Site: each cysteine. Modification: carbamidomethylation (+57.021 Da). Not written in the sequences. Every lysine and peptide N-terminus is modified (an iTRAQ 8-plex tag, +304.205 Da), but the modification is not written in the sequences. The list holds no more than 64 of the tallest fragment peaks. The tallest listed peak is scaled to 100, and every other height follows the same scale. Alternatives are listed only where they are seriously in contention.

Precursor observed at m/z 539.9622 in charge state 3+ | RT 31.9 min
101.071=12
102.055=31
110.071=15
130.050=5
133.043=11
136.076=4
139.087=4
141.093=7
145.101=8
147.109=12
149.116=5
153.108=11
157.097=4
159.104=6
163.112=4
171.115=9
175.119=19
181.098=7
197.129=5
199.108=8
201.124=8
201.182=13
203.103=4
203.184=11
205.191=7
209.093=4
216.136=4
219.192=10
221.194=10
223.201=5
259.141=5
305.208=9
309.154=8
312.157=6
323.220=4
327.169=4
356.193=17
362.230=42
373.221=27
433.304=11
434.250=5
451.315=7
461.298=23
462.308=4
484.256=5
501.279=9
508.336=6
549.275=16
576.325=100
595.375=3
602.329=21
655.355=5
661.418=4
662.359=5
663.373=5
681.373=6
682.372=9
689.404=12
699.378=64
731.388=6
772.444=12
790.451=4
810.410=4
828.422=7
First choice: GVDLTEPTQPTR (99%)
Modifications: only the fixed ones
Error: -1.8 ppm
Explained intensity: 61%
Labelled peaks:
m/z 101.07: Q immonium
m/z 102.06: E immonium
m/z 175.12: y_1
m/z 181.10: PT-H2O internal
m/z 199.11: PT internal
m/z 259.14: y_2-NH3
m/z 356.19: y_3-NH3
m/z 362.23: b_1
m/z 373.22: y_3
m/z 433.30: a_2
m/z 461.30: b_2
m/z 484.26: y_4-NH3
m/z 501.28: y_4
m/z 576.33: b_3
m/z 602.33: y_5
m/z 661.42: a_4
m/z 681.37: y_6-H2O
m/z 689.40: b_4
m/z 699.38: y_6
m/z 772.44: b_5-H2O
m/z 790.45: b_5
m/z 810.41: y_7-H2O
m/z 828.42: y_7

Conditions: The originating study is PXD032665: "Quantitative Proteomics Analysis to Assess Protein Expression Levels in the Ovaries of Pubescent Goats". This sample is of Capra hircus origin. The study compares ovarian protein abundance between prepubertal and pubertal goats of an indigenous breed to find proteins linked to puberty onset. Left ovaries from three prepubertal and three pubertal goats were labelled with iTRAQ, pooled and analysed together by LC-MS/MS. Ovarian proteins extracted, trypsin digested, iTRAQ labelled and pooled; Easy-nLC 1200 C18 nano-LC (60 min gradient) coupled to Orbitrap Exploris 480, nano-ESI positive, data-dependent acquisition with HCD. Sample conditions: strain: Anhui white goat; material: ovary; itraq mix: prepubertal and pubertal ovaries. Peptides were produced with trypsin as the protease.